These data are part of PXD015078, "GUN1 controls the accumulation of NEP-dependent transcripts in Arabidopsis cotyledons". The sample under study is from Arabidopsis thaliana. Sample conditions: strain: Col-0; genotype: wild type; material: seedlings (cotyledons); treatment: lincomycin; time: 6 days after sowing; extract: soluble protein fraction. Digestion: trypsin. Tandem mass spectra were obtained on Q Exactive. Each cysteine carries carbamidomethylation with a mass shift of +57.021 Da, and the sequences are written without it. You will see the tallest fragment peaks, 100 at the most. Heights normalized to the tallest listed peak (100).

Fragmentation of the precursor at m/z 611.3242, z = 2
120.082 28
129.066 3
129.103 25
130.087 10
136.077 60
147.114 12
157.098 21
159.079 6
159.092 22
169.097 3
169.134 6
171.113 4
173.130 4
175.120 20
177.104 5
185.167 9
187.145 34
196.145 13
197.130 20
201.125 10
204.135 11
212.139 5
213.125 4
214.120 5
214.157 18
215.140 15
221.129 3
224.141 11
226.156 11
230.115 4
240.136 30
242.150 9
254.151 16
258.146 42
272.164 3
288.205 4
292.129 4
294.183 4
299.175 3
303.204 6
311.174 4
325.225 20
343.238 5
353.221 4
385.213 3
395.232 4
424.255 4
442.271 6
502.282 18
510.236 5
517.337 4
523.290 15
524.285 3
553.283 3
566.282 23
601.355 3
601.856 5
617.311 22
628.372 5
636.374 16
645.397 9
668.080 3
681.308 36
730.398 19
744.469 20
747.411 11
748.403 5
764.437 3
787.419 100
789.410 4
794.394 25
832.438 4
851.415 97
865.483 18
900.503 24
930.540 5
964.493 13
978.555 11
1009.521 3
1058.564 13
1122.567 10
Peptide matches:
1. VGTLGLDMM(+15.99)LR (prob. 65%)
2. VGTLGLDM(+15.99)MLR (prob. 35%)
The fragments leave the site open.
Observed mass: 1220.634 Da
Identified fragments for the first candidate: 175.120 -> y1 +R | 288.205 -> y2 +L | 566.282 -> y4 +MM(+15.99) | 681.308 -> y5 +D | 794.394 -> y6 +L | 851.415 -> y7 +G | 964.493 -> y8 +L | 1122.567 -> y10 +GT | 157.098 -> b2 +VG | 258.146 -> b3 +T | 502.282 -> y4-CH4SO | 617.311 -> y5-CH4SO | 730.398 -> y6-CH4SO | 787.419 -> y7-CH4SO | 900.503 -> y8-CH4SO | 240.136 -> b3-H2O | 353.221 -> b4-H2O | 129.103 -> a2 | 254.151 -> internal-GTL-H2O | 272.164 -> internal-GTL